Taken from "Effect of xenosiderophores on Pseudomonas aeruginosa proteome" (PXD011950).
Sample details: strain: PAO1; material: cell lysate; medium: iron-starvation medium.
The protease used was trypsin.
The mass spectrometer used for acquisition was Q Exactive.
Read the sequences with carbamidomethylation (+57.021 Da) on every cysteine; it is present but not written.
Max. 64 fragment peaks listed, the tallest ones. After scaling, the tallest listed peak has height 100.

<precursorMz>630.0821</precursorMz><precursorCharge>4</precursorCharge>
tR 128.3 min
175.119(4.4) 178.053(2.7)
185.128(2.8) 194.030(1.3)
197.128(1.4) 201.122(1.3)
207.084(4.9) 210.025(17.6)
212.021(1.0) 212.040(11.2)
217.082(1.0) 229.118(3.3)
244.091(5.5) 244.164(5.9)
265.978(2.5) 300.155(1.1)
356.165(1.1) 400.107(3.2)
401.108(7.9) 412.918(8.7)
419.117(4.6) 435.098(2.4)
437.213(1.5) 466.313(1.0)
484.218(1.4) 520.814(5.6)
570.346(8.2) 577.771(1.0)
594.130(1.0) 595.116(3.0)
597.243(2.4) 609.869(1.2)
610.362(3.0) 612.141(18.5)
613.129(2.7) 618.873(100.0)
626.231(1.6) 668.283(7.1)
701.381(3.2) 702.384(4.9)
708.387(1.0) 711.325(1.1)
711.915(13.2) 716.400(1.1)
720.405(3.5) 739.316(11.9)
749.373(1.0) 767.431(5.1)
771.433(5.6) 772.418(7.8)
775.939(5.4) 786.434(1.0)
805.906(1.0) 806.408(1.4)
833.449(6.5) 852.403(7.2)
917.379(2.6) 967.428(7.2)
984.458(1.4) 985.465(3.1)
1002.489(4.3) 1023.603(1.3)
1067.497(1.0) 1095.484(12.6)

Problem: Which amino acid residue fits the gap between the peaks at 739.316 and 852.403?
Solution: The residue matching the gap of 113.087 is leucine or isoleucine (L/I), residue mass 113.084.

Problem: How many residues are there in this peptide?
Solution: It has 22 residues.

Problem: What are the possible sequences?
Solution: LDHACAALDQWPVLRPELSIGR
ID confidence: 0.99
Close rivals: none found

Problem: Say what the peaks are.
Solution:
175.119  y(1)
771.433  y(7)
520.814  y(9)^2
570.346  y(10)^2
618.873  y(11)^2
412.918  y(11)^3
711.915  y(12)^2
775.939  y(13)^2
833.449  y(14)^2
229.118  b(2)
437.213  b(4)
597.243  b(5)
668.283  b(6)
739.316  b(7)
852.403  b(8)
967.428  b(9)
484.218  b(9)^2
1095.484  b(10)
609.869  y(11)-18^2
610.362  y(11)-17^2
767.431  y(13)-17^2
201.122  a(2)
711.325  a(7)
1067.497  a(10)
185.128  internal AL
197.128  internal PV
244.091  internal DQ
300.155  internal ALD
466.313  internal PVLR

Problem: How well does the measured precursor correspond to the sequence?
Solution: Against the calculated m/z of 630.0812, the error is +1.4 ppm.

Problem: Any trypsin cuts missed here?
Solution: None were missed.

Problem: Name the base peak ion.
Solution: The signal at m/z 618.873 is annotated y(11)^2: the last 11 residues (PVLRPELSIGR), charge 2+.